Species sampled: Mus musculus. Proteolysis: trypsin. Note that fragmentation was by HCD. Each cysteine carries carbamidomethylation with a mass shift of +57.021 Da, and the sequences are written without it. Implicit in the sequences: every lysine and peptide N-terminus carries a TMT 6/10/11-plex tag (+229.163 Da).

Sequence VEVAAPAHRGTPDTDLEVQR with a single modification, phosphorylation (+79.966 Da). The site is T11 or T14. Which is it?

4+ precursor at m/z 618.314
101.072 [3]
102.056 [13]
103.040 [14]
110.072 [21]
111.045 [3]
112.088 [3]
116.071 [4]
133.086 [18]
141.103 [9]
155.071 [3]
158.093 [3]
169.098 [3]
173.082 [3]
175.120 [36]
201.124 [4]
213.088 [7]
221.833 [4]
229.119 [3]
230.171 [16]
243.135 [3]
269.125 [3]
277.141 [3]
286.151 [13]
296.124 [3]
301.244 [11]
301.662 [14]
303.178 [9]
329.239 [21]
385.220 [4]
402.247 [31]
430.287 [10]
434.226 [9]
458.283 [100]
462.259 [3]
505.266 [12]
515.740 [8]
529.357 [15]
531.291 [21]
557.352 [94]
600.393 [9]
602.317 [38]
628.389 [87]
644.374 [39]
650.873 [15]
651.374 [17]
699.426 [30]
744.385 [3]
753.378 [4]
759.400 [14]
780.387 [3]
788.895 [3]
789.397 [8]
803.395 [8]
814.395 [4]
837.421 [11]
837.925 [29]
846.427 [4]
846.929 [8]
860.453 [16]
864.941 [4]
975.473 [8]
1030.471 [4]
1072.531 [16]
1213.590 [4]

The site is T11, that is, VEVAAPAHRGT[Phospho]PDTDLEVQR. The ion evidence from y7 at 860.453, y8 at 975.473 and y9 at 1072.531 matches a modified T11 and not a modification on T14.

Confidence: 99%
Ions assigned:
imm Q	101.072
imm E	102.056
imm H	110.072
imm R-NH3	112.088
AP-CO internal	141.103
y1-NH3	158.093
AP internal	169.098
y1	175.120
EV-CO internal	201.124
PD internal	213.088
EV internal	229.119
whole tag	230.171
LE internal	243.135
y2-NH3	286.151
a1	301.244
y2	303.178
b1	329.239
y3-NH3	385.220
y3	402.247
a2	430.287
b2	458.283
PAHR internal	462.259
a3	529.357
y4	531.291
b3	557.352
a4	600.393
b4	628.389
y5	644.374
b11-H3PO4++	650.873
b11-H3PO4++ 13C	651.374
b5	699.426
y13-H3PO4++	753.378
y6	759.400
y14-H3PO4++	788.895
y15-H3PO4++	837.421
y7	860.453
y8	975.473
y9	1072.531